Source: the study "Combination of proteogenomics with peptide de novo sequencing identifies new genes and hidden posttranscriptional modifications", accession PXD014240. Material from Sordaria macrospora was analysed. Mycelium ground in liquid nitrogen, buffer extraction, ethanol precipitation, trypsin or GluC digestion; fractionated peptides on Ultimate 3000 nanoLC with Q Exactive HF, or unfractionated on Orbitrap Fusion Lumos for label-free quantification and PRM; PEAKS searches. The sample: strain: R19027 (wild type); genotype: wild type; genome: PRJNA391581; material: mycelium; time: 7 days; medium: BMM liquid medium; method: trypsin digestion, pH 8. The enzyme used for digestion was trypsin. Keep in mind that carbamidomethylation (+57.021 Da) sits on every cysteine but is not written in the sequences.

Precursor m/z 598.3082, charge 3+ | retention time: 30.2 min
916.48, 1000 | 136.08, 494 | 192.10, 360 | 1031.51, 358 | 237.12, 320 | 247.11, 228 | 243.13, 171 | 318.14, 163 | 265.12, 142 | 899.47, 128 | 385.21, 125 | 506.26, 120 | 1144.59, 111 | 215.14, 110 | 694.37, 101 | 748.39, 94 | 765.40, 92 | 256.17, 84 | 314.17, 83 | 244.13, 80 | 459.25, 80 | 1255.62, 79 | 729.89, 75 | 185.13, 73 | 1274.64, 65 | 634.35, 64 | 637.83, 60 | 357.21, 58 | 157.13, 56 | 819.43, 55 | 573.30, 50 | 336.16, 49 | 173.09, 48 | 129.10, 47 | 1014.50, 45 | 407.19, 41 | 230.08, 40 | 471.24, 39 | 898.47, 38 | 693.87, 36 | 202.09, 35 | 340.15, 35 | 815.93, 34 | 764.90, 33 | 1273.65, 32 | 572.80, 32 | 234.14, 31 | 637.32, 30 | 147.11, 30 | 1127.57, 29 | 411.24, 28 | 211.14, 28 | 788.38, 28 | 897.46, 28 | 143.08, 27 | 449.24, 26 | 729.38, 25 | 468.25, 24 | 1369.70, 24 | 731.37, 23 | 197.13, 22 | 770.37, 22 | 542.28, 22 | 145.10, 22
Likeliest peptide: YTAALEIDPANKGTNSK - very high, 99%
Modified residues: none
Elemental formula: C77H125N21O28
Theoretical neutral mass: 1791.9003 Da
Error: +1.4 ppm
Share of listed intensity explained: 79%
Taxon: Sordaria macrospora
Identified fragments:
916.48, 1000 y9 | 136.08, 494 imm Y | 192.10, 360 ? | 1031.51, 358 y10 | 237.12, 320 a2 | 247.11, 228 b2-H2O | 243.13, 171 LE internal | 318.14, 163 b3-H2O | 265.12, 142 b2 | 899.47, 128 y9-NH3 | 385.21, 125 AALE internal | 506.26, 120 y5 | 1144.59, 111 y11 | 215.14, 110 LE-CO internal | 694.37, 101 ? | 748.39, 94 y7 | 765.40, 92 ? | 256.17, 84 AAL internal | 314.17, 83 ALE internal | 244.13, 80 TAA internal | 459.25, 80 ? | 1255.62, 79 y12-H2O | 729.89, 75 ? | 185.13, 73 AL internal | 1274.64, 65 ? | 634.35, 64 y6 | 637.83, 60 ? | 357.21, 58 TAAL internal | 157.13, 56 AL-CO internal | 819.43, 55 y8 | 573.30, 50 ? | 336.16, 49 b3 | 173.09, 48 TA internal | 129.10, 47 y1-H2O | 1014.50, 45 ? | 407.19, 41 b4 | 230.08, 40 ? | 471.24, 39 ? | 898.47, 38 y9-H2O | 693.87, 36 y13 2+ | 202.09, 35 ? | 340.15, 35 ? | 815.93, 34 ? | 764.90, 33 y15 2+ | 1273.65, 32 y12 | 572.80, 32 y11 2+ | 234.14, 31 y2 | 637.32, 30 y12 2+ | 147.11, 30 y1 | 1127.57, 29 y11-NH3 | 411.24, 28 PANK internal | 211.14, 28 ? | 788.38, 28 ? | 897.46, 28 ? | 143.08, 27 AA internal | 449.24, 26 y4 | 729.38, 25 y14 2+ | 468.25, 24 ? | 1369.70, 24 y13-NH3 | 731.37, 23 y7-NH3 | 197.13, 22 ? | 770.37, 22 ? | 542.28, 22 ? | 145.10, 22 TA-CO internal